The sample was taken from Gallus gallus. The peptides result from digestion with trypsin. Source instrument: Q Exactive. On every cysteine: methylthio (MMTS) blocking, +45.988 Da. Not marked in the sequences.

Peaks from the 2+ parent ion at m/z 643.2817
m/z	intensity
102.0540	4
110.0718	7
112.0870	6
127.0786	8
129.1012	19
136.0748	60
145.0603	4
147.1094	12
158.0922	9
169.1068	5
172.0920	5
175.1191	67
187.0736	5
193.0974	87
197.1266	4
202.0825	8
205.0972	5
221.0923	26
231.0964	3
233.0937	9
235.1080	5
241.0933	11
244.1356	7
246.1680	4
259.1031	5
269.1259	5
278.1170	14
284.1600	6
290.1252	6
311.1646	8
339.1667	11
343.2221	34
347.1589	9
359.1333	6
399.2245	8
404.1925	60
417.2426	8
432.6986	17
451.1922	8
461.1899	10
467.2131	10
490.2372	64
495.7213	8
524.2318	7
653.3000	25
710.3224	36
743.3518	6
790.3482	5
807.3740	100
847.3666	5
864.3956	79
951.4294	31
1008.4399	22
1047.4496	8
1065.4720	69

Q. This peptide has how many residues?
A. Its length is 14 residues.

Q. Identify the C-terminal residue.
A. Arginine (R).

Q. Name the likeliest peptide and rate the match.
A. GYGGSGPGYSGGNR (0.99)

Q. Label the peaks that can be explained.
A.
112.0870 imm. R-NH3
136.0748 imm. Y
145.0603 internal GS
158.0922 y1-NH3
175.1191 y1
193.0974 a2
202.0825 internal GGS
221.0923 b2
259.1031 internal GGSG
278.1170 b3
404.1925 y8++
432.6986 y9++
467.2131 y10-H2O++
490.2372 y5
495.7213 y11-H2O++
524.2318 y12-H2O++
653.3000 y6
710.3224 y7
790.3482 y8-NH3
807.3740 y8
847.3666 y9-NH3
864.3956 y9
951.4294 y10
1065.4720 y12

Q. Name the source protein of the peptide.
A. Heteroous nuclear ribonucleoprotein A1 (HNRNPA1, A0A8V0ZRC6), residues 250 to 263 (not unique: other genes encoding it, 1).